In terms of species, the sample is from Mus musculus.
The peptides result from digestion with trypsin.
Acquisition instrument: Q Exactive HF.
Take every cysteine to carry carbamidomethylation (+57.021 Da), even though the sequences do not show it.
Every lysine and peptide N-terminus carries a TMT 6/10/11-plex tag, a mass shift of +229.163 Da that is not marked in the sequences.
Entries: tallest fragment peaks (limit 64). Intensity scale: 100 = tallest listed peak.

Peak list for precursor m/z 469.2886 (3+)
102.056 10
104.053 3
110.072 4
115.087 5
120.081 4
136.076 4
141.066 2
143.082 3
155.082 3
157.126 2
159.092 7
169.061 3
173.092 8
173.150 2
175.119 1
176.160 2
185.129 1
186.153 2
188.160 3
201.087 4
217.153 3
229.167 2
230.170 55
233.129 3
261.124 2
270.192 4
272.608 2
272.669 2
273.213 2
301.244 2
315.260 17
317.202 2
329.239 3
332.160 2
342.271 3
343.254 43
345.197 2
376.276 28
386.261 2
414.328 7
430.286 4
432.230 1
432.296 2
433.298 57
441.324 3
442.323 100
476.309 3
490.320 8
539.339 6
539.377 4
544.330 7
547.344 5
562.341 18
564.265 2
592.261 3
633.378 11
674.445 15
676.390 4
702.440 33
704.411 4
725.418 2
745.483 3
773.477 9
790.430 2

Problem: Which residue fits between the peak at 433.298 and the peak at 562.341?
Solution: The gap is 129.043, which matches glutamate (E), residue mass 129.043.

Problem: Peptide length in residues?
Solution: 9 amino acid residues.

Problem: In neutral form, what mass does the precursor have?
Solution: Computed: 1404.844 Da. Method: (m/z − 1.00728) × 3.

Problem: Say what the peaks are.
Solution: 376.276 (y1 +K), 433.298 (y2 +G), 217.153 (y2²⁺), 562.341 (y3 +E), 633.378 (y4 +A), 704.411 (y5 +A), 343.254 (b1 +I), 442.323 (b2 +V), 539.377 (b3 +P), 702.440 (b4 +Y), 773.477 (b5 +A), 544.330 (y3-H2O), 272.669 (y3-H2O²⁺), 315.260 (a1), 414.328 (a2), 674.445 (a4), 745.483 (a5), 115.087 (internal-AA-CO), 143.082 (internal-AA), 173.092 (internal-AE-CO), 201.087 (internal-AE), 233.129 (internal-PY-CO), 261.124 (internal-PY), 332.160 (internal-PYA), 102.056 (immonium E), 136.076 (immonium Y), 230.170 (whole tag)

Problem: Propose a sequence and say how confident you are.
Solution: IVPYAAEGK - confident, 99%

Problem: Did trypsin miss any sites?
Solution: None.